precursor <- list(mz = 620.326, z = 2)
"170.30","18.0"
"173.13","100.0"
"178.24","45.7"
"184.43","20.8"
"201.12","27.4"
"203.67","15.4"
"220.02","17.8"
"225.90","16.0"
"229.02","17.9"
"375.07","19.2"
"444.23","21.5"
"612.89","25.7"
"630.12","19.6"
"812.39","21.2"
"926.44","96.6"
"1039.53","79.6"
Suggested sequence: TVLNTQEAAHR
Chance of being right: 90%
Modifications: none | Explained intensity: 58% | Bonds covered: 3 of 10 | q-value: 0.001 | Source protein: Mitoferrin (LOC113506146, A0A7E5WW94) | Order taken from the database: T1-V2, T5-R11
What each peak is:
mz,ion
173.13,a2
926.44,y8
1039.53,y9
201.12,b2
812.39,y7

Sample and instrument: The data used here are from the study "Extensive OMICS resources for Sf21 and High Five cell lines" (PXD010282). Organisms in this study: Spodoptera frugiperda and Trichoplusia ni. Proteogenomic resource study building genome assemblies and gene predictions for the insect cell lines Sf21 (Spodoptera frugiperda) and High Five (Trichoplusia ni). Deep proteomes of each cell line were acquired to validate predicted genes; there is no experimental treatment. Conditions of this sample: strain: High Five; material: cells; extract: tryptic peptides, high pH reversed-phase prefractionated; method: MaxQuant Andromeda peak list, HCD FTMS. The enzyme used for digestion was trypsin. The peak lists were processed by MaxQuant, which moves fragments of known charge to their 1+ m/z.